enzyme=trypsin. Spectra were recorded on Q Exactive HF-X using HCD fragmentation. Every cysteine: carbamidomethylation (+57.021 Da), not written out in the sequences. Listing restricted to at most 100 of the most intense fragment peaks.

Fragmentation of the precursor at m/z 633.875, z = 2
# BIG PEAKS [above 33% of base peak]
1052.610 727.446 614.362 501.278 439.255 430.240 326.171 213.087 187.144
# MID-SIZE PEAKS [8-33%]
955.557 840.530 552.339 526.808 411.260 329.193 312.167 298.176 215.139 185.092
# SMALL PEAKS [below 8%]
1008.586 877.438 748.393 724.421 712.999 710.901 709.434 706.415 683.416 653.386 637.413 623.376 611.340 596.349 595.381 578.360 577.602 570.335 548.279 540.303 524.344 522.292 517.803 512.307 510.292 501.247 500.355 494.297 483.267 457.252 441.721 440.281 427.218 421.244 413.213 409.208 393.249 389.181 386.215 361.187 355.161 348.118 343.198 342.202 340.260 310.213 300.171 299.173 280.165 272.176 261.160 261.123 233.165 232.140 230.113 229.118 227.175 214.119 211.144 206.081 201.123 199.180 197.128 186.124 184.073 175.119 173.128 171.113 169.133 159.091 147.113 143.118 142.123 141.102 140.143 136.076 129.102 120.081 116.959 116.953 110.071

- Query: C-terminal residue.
  Arginine, i.e. R.

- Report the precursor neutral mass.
  1265.735 Da; that is (m/z − 1.00728) times 2.

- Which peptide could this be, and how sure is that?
    TLPDILIATPGR, 99%

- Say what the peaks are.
  175.12,y1
185.09,int(PD-28)
187.14,a2
197.13,b2-18
199.18,int(IL-28)
201.12,int(DI-28)
211.14,int(LP)
213.09,int(PD)
215.14,b2
227.18,int(IL)
229.12,int(DI)
232.14,y2
299.17,y6-17^2
312.17,y3-17
326.17,int(LPD)
329.19,y3
340.26,int(ILI)
342.20,int(DIL)
409.21,b4-18
413.21,y4-17
427.22,b4
430.24,y4
439.26,int(LPDI)
483.27,y5-18
501.28,y5
512.31,a5
517.80,y10-18^2
522.29,b5-18
526.81,y10^2
540.30,b5
552.34,int(PDILI)
596.35,y6-18
614.36,y6
623.38,int(PDILIA)
653.39,b6
709.43,y7-18
727.45,y7
840.53,y8
955.56,y9
1052.61,y10

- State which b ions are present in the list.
  b2, b4, b5 and b6.